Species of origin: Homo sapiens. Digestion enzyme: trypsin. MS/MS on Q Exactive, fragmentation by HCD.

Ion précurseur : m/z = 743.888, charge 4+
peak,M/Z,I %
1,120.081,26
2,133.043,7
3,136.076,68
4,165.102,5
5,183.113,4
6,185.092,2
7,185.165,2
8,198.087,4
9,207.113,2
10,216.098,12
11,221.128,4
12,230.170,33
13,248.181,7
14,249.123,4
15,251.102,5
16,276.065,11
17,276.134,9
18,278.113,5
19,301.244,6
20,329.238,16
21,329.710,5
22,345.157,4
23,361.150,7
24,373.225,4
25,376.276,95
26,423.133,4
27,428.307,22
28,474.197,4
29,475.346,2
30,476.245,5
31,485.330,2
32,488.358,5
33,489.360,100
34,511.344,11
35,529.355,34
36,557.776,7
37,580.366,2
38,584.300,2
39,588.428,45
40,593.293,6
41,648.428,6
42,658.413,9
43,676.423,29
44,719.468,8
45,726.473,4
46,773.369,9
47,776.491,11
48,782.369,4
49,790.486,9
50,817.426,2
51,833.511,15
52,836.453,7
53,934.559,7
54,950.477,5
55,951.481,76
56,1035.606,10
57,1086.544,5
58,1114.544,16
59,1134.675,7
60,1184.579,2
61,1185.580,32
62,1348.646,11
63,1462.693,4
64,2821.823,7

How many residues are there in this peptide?
Its length is 22 residues.

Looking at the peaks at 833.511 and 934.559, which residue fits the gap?
A difference of 101.048 is observed; it matches threonine (T), residue mass 101.048.

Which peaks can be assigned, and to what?
y1 at 376.276, y2 at 489.360, y3 at 588.428, y4 at 719.468, y5 at 776.491, y6 at 833.511, y7 at 934.559, y8 at 1035.606, y9 at 1134.675, b1 at 329.238, b2 at 428.307, b3 at 529.355, b4 at 676.423, b5 at 836.453, b6 at 951.481, b7 at 1114.544, b8 at 1185.580, b9 at 1348.646, b10 at 1462.693, b3-H2O at 511.344, b4-H2O at 658.413, a1 at 301.244, a4 at 648.428, a7 at 1086.544, internal NT-H2O at 198.087, internal NT at 216.098, internal TF-CO at 221.128, internal TF at 249.123, internal C(cam)D at 276.065, internal FQ at 276.134, internal YN at 278.113, internal GGMV at 345.157, internal FC(cam)D at 423.133, F immonium at 120.081, C(cam) immonium at 133.043, Y immonium at 136.076, intact tag at 230.170

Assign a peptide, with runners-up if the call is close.
(tmt)-VVTFC(cam)DYAYNTFQVTTGGMVLK(tmt)
Confidence in the match: 99%

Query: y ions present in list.
y1, y2, y3, y4, y5, y6, y7, y8 and y9.

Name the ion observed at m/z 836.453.
That peak, m/z 836.453, is b5: the first 5 residues (VVTFC), charge 1+.